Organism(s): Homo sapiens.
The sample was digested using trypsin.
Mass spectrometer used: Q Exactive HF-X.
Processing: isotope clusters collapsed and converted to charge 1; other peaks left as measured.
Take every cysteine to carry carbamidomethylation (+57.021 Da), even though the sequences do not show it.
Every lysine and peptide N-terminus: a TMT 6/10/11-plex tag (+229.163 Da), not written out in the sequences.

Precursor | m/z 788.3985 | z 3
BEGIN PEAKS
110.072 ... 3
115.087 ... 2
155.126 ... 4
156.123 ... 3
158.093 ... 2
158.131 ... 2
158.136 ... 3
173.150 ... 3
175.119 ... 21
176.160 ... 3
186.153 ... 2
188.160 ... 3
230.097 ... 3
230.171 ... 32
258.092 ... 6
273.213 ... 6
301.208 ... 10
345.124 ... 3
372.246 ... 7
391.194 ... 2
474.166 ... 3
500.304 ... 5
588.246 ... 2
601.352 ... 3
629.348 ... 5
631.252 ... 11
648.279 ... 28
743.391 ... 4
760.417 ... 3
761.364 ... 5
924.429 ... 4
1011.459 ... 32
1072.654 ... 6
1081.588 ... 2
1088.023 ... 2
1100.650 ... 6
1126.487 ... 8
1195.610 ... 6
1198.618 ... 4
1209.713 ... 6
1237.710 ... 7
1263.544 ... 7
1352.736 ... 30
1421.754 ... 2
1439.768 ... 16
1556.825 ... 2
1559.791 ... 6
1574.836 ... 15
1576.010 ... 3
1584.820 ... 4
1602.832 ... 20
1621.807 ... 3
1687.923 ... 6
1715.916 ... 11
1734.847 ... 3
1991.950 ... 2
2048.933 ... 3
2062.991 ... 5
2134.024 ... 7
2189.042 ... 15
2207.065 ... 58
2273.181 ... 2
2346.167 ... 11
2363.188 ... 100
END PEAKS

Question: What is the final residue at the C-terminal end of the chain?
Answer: R, arginine.

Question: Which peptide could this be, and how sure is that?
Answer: AAQENKHDSYIPCSER [secure]

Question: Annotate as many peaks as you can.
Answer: {"imm. H": 110.07, "y1-NH3": 158.09, "y1": 175.12, "internal PC-CO": 230.10, "tag ion": 230.17, "internal PC": 258.09, "a1": 273.21, "b1": 301.21, "internal PCS": 345.12, "b2": 372.25, "y3": 391.19, "internal PCSE": 474.17, "b3": 500.30, "a4": 601.35, "b4": 629.35, "y5-NH3": 631.25, "y5": 648.28, "b5": 743.39, "y6": 761.36, "y7": 924.43, "y8": 1011.46, "a6": 1072.65, "b6": 1100.65, "y9": 1126.49, "a7": 1209.71, "b7": 1237.71, "y10": 1263.54, "b8": 1352.74, "b9-H2O": 1421.75, "b9": 1439.77, "a10": 1574.84, "b10-H2O": 1584.82, "b10": 1602.83, "a11": 1687.92, "b11": 1715.92, "y12": 1734.85, "y14": 1991.95, "y15": 2062.99, "prec": 2363.19}

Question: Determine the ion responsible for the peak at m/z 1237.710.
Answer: Ion b7 is the peak at m/z 1237.710: the first 7 residues (AAQENKH), charge 1+.